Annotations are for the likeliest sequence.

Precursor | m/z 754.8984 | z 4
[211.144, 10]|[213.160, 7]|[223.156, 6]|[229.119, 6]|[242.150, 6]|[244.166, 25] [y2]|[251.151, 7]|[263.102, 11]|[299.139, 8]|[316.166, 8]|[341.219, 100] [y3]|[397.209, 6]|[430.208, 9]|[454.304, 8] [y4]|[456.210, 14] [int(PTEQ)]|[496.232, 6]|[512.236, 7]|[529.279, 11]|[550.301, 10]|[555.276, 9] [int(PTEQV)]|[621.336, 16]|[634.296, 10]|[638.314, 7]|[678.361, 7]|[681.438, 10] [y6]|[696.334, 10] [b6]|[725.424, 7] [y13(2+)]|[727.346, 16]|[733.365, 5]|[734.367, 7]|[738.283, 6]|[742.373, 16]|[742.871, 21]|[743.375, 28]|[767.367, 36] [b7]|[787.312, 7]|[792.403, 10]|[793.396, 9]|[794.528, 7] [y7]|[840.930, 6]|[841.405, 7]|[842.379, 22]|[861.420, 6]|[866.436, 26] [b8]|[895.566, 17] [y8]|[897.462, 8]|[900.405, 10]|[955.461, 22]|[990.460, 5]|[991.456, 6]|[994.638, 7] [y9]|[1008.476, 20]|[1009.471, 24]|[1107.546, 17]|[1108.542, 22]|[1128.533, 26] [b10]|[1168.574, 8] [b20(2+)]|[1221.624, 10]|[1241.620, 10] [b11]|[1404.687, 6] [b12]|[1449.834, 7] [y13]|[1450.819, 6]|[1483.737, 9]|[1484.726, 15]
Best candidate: TIHSEQAVFDIYYPTEQVTIQVLPPK [99%]
PTMs: none
Calculated monoisotopic mass: 3015.5593 Da
Matched intensity: 40%
Bond coverage: 14 of 25
Protein's organism: Homo sapiens
Neutral mass: 3015.564 Da

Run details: Origin (species): Homo sapiens. Sample conditions: material: cell line; strain: OVCAR5. Digested with trypsin. Note that fragmentation was by HCD.